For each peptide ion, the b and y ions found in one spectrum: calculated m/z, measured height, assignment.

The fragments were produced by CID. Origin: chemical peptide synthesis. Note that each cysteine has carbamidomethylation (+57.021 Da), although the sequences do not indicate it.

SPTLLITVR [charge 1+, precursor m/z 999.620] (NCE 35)
BEGIN PEAKS
- 286.140:4 b3
- 375.235:18 y3
- 399.224:23 b4
- 488.319:6 y4
- 512.308:100 b5
- 601.403:16 y5
- 625.392:53 b6
- 714.487:29 y6
- 726.440:26 b7
- 815.535:27 y7
- 825.508:15 b8
- 912.588:14 y8
END PEAKS

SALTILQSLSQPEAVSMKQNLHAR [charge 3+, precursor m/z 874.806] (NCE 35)
BEGIN PEAKS
- 373.208:3 b4
- 486.292:6 b5
- 542.788:3 y9^2
- 592.322:2 y10^2
- 599.376:6 b6
- 610.342:1 y5
- 627.840:1 y11^2
- 727.435:4 b7
- 738.401:2 y6
- 740.888:31 y13^2
- 804.917:27 y14^2
- 814.467:5 b8
- 848.433:77 y15^2
- 866.495:3 y7
- 904.975:34 y16^2
- 927.551:4 b9
- 948.491:73 y17^2
- 997.536:3 y8
- 1012.521:73 y18^2
- 1014.583:6 b10
- 1069.063:100 y19^2
- 1084.568:2 y9
- 1125.605:24 y20^2
- 1142.642:3 b11
- 1176.129:5 y21^2
- 1183.636:2 y10
- 1189.131:1 b22^2
- 1224.649:1 b23^2
- 1232.671:1 y22^2
- 1254.674:1 y11
END PEAKS

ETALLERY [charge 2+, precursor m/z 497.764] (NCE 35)
BEGIN PEAKS
- 182.081:5 y1
- 231.098:17 b2
- 302.135:14 b3
- 338.182:27 y2
- 347.200:3 y5^2
- 382.719:6 y6^2
- 407.227:9 b7^2
- 415.219:19 b4
- 433.243:2 y7^2
- 467.225:95 y3
- 528.303:10 b5
- 580.309:100 y4
- 657.345:3 b6
- 693.393:22 y5
- 764.430:45 y6
- 813.446:11 b7
END PEAKS

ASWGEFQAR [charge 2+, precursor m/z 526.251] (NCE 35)
BEGIN PEAKS
- 159.076:5 b2
- 175.119:2 y1
- 246.156:6 y2
- 345.156:2 b3
- 374.215:8 y3
- 402.177:3 b4
- 447.217:100 y7^2
- 490.733:8 y8^2
- 521.283:14 y4
- 650.326:13 y5
- 678.288:3 b6
- 707.347:39 y6
- 806.347:3 b7
- 877.384:3 b8
- 893.426:7 y7
END PEAKS

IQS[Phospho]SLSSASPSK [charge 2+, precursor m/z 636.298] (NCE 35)
BEGIN PEAKS
- 234.145:5 y2
- 242.150:41 b2
- 288.653:1 y6^2
- 331.198:73 y3
- 332.169:6 y7^2
- 409.148:14 b3
- 418.230:79 y4
- 489.267:23 y5
- 496.180:5 b4
- 515.726:11 y10^2
- 576.299:44 y6
- 579.756:51 y11^2
- 609.264:25 b5
- 663.331:97 y7
- 696.296:4 b6
- 776.415:33 y8
- 783.328:3 b7
- 854.366:10 b8
- 863.447:34 y9
- 941.398:16 b9
- 1030.445:100 y10
- 1125.482:6 b11
- 1158.504:1 y11
END PEAKS

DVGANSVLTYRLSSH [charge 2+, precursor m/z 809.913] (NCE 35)
BEGIN PEAKS
- 243.109:4 y2
- 330.141:4 y3
- 343.161:4 b4
- 432.222:3 y7^2
- 443.225:8 y4
- 457.204:3 b5
- 488.764:3 y8^2
- 538.298:4 y9^2
- 544.236:7 b6
- 581.814:7 y10^2
- 588.804:8 b11^2
- 599.326:23 y5
- 638.836:15 y11^2
- 643.305:11 b7
- 645.346:8 b12^2
- 674.354:16 y12^2
- 688.862:17 b13^2
- 702.865:64 y13^2
- 732.378:16 b14^2
- 752.399:76 y14^2
- 756.389:100 b8
- 762.389:29 y6
- 857.436:11 b9
- 863.437:25 y7
- 976.521:43 y8
- 1020.500:5 b10
- 1075.589:13 y9
- 1162.621:13 y10
- 1176.601:7 b11
- 1276.664:9 y11
- 1289.685:7 b12
- 1347.702:3 y12
- 1376.717:11 b13
- 1404.723:3 y13
- 1463.749:59 b14
END PEAKS

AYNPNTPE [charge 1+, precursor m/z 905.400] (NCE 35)
BEGIN PEAKS
- 346.161:2 y3
- 446.203:1 b4
- 557.257:33 y5
- 560.246:2 b5
- 661.294:100 b6
- 671.299:25 y6
- 758.347:2 b7
END PEAKS

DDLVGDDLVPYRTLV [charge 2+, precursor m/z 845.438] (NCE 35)
BEGIN PEAKS
- 344.145:1 b3
- 443.214:2 b4
- 488.319:3 y4
- 500.235:2 b5
- 615.262:5 b6
- 673.869:2 y12^2
- 730.289:10 b7
- 748.435:100 y6
- 786.899:34 b14^2
- 787.925:1 y14^2
- 942.441:61 b9
- 960.588:2 y8
- 1075.615:2 y9
- 1202.558:2 b11
- 1247.663:6 y11
- 1358.659:2 b12
END PEAKS

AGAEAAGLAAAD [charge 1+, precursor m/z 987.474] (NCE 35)
BEGIN PEAKS
- 400.183:1 b5
- 471.220:4 b6
- 517.262:4 y6
- 528.241:2 b7
- 588.299:5 y7
- 641.325:26 b8
- 659.336:3 y8
- 712.362:51 b9
- 783.400:89 b10
- 788.378:2 y9
- 854.437:100 b11
- 916.437:1 y11
END PEAKS

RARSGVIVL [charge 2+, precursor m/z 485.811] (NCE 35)
BEGIN PEAKS
- 231.170:17 y2
- 264.654:6 b5^2
- 314.188:14 b6^2
- 370.730:74 b7^2
- 384.247:6 b3
- 420.264:100 b8^2
- 471.279:9 b4
- 627.369:3 b6
- 740.453:11 b7
- 814.515:11 y8
END PEAKS

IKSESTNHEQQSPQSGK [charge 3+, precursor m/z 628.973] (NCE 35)
BEGIN PEAKS
- 242.186:7 b2
- 291.166:2 y3
- 329.218:1 b3
- 458.261:2 b4
- 513.746:1 b9^2
- 516.278:7 y5
- 545.293:1 b5
- 563.268:8 y10^2
- 577.775:3 b10^2
- 603.310:9 y6
- 620.289:11 y11^2
- 646.341:3 b6
- 714.329:9 y13^2
- 731.368:3 y7
- 733.847:2 b13^2
- 822.366:100 y15^2
- 859.427:3 y8
- 897.442:1 b8
- 988.469:4 y9
END PEAKS

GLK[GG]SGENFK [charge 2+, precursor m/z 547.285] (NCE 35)
BEGIN PEAKS
- 294.181:3 y2
- 408.224:6 y3
- 413.251:50 b3
- 462.233:100 y7^2
- 500.283:9 b4
- 518.775:11 y8^2
- 537.267:2 y4
- 594.288:19 y5
- 681.320:70 y6
- 686.347:3 b6
- 800.390:2 b7
- 923.458:9 y7
- 947.458:4 b8
END PEAKS

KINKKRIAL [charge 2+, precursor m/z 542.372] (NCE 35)
BEGIN PEAKS
- 242.186:4 b2
- 356.229:8 b3
- 384.764:6 b6^2
- 421.782:59 y7^2
- 441.306:12 b7^2
- 472.324:23 y4
- 476.824:53 b8^2
- 478.324:100 y8^2
- 484.324:17 b4
- 600.419:56 y5
- 612.419:8 b5
- 728.514:17 y6
- 768.520:6 b6
- 842.557:70 y7
- 952.641:1 b8
- 955.641:23 y8
END PEAKS